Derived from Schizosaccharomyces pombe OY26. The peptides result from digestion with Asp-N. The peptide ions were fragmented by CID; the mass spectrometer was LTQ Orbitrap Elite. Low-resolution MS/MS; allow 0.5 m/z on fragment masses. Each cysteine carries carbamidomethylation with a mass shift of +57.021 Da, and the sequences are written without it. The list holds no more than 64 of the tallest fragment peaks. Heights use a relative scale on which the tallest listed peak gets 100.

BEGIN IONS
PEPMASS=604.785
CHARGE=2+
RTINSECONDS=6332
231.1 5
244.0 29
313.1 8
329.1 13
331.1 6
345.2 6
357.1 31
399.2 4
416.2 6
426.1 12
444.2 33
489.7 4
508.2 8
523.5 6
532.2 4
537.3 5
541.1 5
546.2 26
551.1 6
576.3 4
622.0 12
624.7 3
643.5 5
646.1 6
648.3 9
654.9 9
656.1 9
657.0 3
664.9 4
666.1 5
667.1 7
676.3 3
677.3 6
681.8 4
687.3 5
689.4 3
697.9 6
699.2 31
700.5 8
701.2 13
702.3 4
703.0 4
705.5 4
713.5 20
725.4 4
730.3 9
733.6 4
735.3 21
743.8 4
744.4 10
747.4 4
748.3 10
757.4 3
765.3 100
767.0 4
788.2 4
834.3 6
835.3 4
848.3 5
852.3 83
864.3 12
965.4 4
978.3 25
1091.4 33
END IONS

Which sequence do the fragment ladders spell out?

The uncharged mass of the precursor at m/z 604.785 (2+) is 1207.555 Da.

Start at 19.018 (water plus a proton) and follow the y series from the C-terminus:
y2 231.1: +212.1 = a gap (could be D + P, or L/I + V, in either order)
y3 345.2: +114.1 = N
y4 508.2: +163.0 = Y
y6 765.3: +257.1 = a gap (could be A + W, or C(+57.02) + P, or E + K/Q, or R + T, in either order)
y7 852.3: +87.0 = S
y8 965.4: +113.1 = L/I
Delta mass, final y ion to intact peptide (MH+): 243.2 = a gap (could be D + K/Q, or E + N, or G + W, or R + S, in either order)

Stepping through the b ions from the N-terminus, beginning from a proton (1.007):
b? 244.0: +243.0 = a gap (could be D + K/Q, or E + N, or G + W, or R + S, in either order)
b? 357.1: +113.1 = L/I
b? 444.2: +87.1 = S
b? 541.1: +96.9 = P
b? 701.2: +160.1 = C(+57.02)
b? 864.3: +163.1 = Y
b? 978.3: +114.0 = N
b? 1091.4: +113.1 = L/I
Going from the last b ion to the whole peptide (MH+ minus water): 99.2 = V

From these steps alone: [gap 243.0]LSPCYNLV. Any L could be I.

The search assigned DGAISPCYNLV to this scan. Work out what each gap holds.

243.0 Da is DGA, whose residues add up to 243.086.
Peptide mass: 1207.554 Da (calculated).

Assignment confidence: almost certain
Interpreted peaks: 231.1 [y2], 244.0 [b3], 329.1 [a4], 345.2 [y3], 357.1 [b4], 416.2 [a5], 426.1 [b5-H2O], 444.2 [b5], 508.2 [y4], 541.1 [b6], 701.2 [b7], 702.3 [b7 isotope], 748.3 [y6-NH3], 765.3 [y6], 834.3 [y7-H2O], 852.3 [y7], 864.3 [b8], 965.4 [y8], 978.3 [b9], 1091.4 [b10]